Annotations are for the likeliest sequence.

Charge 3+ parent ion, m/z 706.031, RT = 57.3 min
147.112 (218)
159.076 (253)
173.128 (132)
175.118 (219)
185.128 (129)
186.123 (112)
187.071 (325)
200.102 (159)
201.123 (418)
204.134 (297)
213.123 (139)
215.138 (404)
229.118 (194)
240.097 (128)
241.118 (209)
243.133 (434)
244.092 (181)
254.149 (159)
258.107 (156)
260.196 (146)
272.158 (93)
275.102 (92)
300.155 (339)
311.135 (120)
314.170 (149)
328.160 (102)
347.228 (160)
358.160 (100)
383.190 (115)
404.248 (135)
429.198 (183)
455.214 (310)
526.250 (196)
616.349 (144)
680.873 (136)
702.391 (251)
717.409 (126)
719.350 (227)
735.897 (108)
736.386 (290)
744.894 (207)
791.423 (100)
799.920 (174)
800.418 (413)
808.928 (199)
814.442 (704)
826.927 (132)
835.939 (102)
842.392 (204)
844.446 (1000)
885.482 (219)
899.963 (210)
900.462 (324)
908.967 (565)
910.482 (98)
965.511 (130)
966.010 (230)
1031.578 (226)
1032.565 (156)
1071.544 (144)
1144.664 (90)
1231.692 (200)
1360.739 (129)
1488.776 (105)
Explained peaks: 147.112 (y1+) | 260.196 (y2+) | 347.228 (y3+) | 717.409 (y6+) | 1031.578 (y8+) | 1144.664 (y9+) | 1231.692 (y10+) | 616.349 (y10++) | 1360.739 (y11+) | 680.873 (y11++) | 1488.776 (y12+) | 744.894 (y12++) | 808.928 (y13++) | 844.446 (y14++) | 908.967 (y15++) | 965.511 (y16++) | 187.071 (b2+) | 300.155 (b3+) | 429.198 (b4+) | 735.897 (y12-H2O++) | 736.386 (y12-NH3++) | 799.920 (y13-H2O++) | 800.418 (y13-NH3++) | 835.939 (y14-NH3++) | 899.963 (y15-H2O++) | 900.462 (y15-NH3++) | 159.076 (a2+) | 272.158 (a3+) | 173.128 (int(SL-CO)) | 200.102 (int(AQ)) | 201.123 (int(SL)) | 215.138 (int(LE-CO)) | 229.118 (int(DL)) | 240.097 (int(QE-H2O)) | 243.133 (int(LE)) | 258.107 (int(QE)) | 314.170 (int(LEA)) | 328.160 (int(AQQ)) | 358.160 (int(DLE)) | 966.010 (y16++ isotope)
Best hit: ADLEAQQESLKE[Carbamidomethyl]EQLSLK - weak, 50%; else ADLEAQQESLK[Carbamidomethyl]EEQLSLK - very weak, 20%
Measured neutral mass: 2115.071 Da

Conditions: The sample comes from Homo sapiens. Protease for the digest: trypsin. Peptides were fragmented with HCD and the spectra were recorded on Q Exactive.